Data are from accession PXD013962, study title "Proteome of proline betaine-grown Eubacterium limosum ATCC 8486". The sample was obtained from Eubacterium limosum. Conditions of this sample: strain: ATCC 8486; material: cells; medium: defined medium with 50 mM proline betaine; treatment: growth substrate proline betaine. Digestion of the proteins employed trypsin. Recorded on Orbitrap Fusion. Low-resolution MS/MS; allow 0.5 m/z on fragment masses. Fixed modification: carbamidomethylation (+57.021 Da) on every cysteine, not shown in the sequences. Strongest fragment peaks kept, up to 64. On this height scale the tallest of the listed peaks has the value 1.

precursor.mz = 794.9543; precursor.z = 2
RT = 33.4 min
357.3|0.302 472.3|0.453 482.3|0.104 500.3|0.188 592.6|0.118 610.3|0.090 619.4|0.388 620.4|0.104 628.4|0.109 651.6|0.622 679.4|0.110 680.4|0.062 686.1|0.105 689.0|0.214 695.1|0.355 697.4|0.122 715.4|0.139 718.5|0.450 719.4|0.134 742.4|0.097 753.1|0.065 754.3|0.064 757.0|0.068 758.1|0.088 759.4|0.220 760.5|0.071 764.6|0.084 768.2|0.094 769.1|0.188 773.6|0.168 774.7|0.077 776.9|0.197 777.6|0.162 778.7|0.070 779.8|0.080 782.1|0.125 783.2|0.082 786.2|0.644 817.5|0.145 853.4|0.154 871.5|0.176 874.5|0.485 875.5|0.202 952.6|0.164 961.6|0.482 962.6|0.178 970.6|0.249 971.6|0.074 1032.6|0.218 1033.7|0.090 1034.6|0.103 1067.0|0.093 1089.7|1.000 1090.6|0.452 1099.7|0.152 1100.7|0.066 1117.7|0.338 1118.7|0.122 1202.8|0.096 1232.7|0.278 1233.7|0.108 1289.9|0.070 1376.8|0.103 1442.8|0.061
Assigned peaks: 1089.7 y11, 786.2 p-H2O++, 874.5 y8, 961.6 y9, 472.3 y4, 1090.6 y11 isotope, 718.5 y6, 619.4 y5, 1117.7 b12, 357.3 y3, 1232.7 b13, 970.6 b11, 1032.6 y10, 689.0 y14++, 875.5 y8 isotope, 500.3 b5, 962.6 y9 isotope, 871.5 b10, 952.6 b11-H2O, 853.4 b10-H2O, 1099.7 b12-H2O, 817.5 y7, 715.4 b8, 719.4 y6 isotope, 1118.7 b12 isotope, 697.4 b8-H2O, 628.4 b7, 1233.7 b13 isotope, 482.3 b5-H2O, 620.4 y5 isotope, 1376.8 y14, 1202.8 y12, 1033.7 y10 isotope, 610.3 b7-H2O, 971.6 b11 isotope, 1289.9 y13, 1100.7 b12-H2O isotope, 754.3 b9-H2O, 1442.8 b15
Likeliest peptide: VLSSLGASGVVFDPLK
Probability correct: 99%
Theoretical neutral mass: 1587.8872 Da
Precursor error: +4.3 ppm
Share of listed intensity explained: 72%
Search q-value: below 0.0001
Measured neutral mass: 1587.894 Da